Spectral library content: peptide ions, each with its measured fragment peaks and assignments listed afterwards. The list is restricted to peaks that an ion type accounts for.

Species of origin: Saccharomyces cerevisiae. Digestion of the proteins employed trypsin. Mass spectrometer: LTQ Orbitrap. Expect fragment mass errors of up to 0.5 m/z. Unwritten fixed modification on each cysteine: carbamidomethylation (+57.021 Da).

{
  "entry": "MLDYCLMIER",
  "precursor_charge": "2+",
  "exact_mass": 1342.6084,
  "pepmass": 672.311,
  "mass": [1212.7, 1169.6, 1099.6, 1040.4, 984.5, 927.4, 909.4, 821.4, 796.3, 683.3, 662.7, 661.5, 606.9, 548.4, 523.2, 495.3, 417.3, 360.3, 304.2, 245.2, 217.2],
  "abundance": [6, 7, 100, 14, 35, 20, 5, 45, 16, 4, 15, 32, 8, 37, 8, 8, 26, 15, 16, 9, 10],
  "ann": ["y9", "b9", "y8", "b8", "y7", "b7", "b7-H2O", "y6", "b6", "b5", "y5 isotope", "y5", "y9²⁺", "y4", "b4", "a4", "y3", "b3", "y2", "b2", "a2"]
}
Confidence: confident

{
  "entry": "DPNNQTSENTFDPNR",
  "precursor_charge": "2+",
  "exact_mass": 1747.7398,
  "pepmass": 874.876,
  "mass": [1422.5, 1364.6, 1363.5, 1345.4, 1308.5, 1248.4, 1231.5, 1180.5, 1101.5, 1084.6, 1079.5, 1000.4, 992.6, 983.3, 865.9, 863.5, 845.2, 817.4, 808.6, 769.1, 757.2, 749.5, 670.3, 653.4, 652.2, 648.4, 569.4, 552.3, 501.3, 441.4, 386.2],
  "abundance": [19, 6, 75, 20, 11, 34, 25, 55, 12, 7, 45, 9, 26, 5, 8, 35, 6, 23, 23, 11, 9, 19, 13, 10, 6, 20, 17, 10, 43, 8, 100],
  "ann": ["y12", "b12 isotope", "b12", "b12-H2O", "y11", "b11", "b11-NH3", "y10", "b10", "b10-NH3", "y9", "b9", "y8", "b9-NH3", "parent-H2O²⁺", "y7", "y7-H2O", "y14²⁺", "y14-H2O²⁺", "y13²⁺", "b7", "y6", "b6", "b6-NH3", "b6-H2O", "y5", "b5", "b5-NH3", "y4", "b4", "y3"]
}
Confidence: confident

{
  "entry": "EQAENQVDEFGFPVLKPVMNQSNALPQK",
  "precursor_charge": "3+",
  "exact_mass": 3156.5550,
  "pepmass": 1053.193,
  "mass": [1450.9, 1415.5, 1395.7, 1394.7, 1394.0, 1384.9, 1377.5, 1376.5, 1351.0, 1327.9, 1326.8, 1294.0, 1229.6, 1192.3, 1180.4, 1130.7, 1122.5, 1025.3, 999.5, 984.8, 967.7, 956.4, 882.8, 784.5, 781.4, 728.2, 683.5, 682.4, 485.5, 372.3],
  "abundance": [27, 14, 7, 7, 23, 10, 10, 17, 36, 22, 32, 17, 33, 5, 64, 7, 11, 9, 6, 51, 8, 17, 100, 8, 22, 37, 4, 10, 4, 14],
  "ann": ["y26²⁺", "y25²⁺", "b12 isotope", "b12", "b25²⁺", "b25-H2O²⁺", "b12-H2O isotope", "b12-H2O", "y24²⁺", "y12 isotope", "y12", "y23²⁺", "y11", "b21-H2O²⁺", "y21²⁺", "y10", "y20²⁺", "b9-H2O", "y9", "y18²⁺", "y26³⁺", "y17²⁺ or b17-H2O²⁺", "y16²⁺", "y14²⁺", "b7-H2O or y21-H2O³⁺", "y13²⁺", "b6-H2O isotope", "b6-H2O", "y4", "y3"]
}
Confidence: confident

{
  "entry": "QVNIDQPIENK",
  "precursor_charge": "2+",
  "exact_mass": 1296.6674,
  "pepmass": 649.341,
  "mass": [1070.6, 1019.5, 795.5, 728.5, 711.5, 640.4, 600.4, 552.3, 438.2, 390.2, 325.2, 261.2],
  "abundance": [13, 23, 5, 15, 7, 100, 37, 15, 10, 7, 7, 7],
  "ann": ["y9", "b9-H2O", "b7", "y6", "y6-NH3", "parent-H2O²⁺", "y5", "b5-H2O", "b4-NH3", "y3", "b3-NH3", "y2"]
}
Confidence: confident